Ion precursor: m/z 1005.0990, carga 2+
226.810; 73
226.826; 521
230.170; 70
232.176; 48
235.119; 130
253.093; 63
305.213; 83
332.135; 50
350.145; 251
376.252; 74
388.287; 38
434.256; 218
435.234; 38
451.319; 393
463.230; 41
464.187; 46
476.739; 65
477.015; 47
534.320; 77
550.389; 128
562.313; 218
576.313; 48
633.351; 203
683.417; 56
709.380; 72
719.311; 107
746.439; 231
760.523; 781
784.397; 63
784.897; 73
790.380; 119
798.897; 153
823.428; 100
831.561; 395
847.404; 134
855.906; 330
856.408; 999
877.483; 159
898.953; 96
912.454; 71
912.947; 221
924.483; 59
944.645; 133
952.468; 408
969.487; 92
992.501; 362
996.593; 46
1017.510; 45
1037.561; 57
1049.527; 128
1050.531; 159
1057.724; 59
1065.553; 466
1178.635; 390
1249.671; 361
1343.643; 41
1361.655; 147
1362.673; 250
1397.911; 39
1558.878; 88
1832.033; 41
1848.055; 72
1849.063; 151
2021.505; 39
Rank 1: [TMTpro]-EQFNELIAPLVK[TMTpro]
P(correct): 0.99
Modified residues: a TMTpro tag on the N-terminus and a TMTpro tag on K12
Formula: C81[13C]14H155N17[15N]4O25
Calculated monoisotopic mass: 2008.1854 Da
Mass error: -1.0 ppm
Matched intensity: 42%
Bond coverage: 10 of 11
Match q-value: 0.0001
Observed mass: 2008.183 Da
Residues the ladder does not order: P9-L10
Interpreted peaks: 451.32 is y1 +K[TMTpro]; 550.39 is y2 +V; 760.52 is y4 +PL; 831.56 is y5 +A; 944.65 is y6 +I; 1057.72 is y7 +L; 434.26 is b1 +[TMTpro]-E; 562.31 is b2 +Q; 709.38 is b3 +F; 823.43 is b4 +N; 952.47 is b5 +E; 1065.55 is b6 +L; 1178.64 is b7 +I; 1249.67 is b8 +A; 1558.88 is b11 +PLV; 534.32 is a2; 1037.56 is a6; 996.59 is prec-NH3++; 305.21 is cleaved tag

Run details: The digest was prepared with trypsin. The experiment used Orbitrap Fusion Lumos as its mass spectrometer.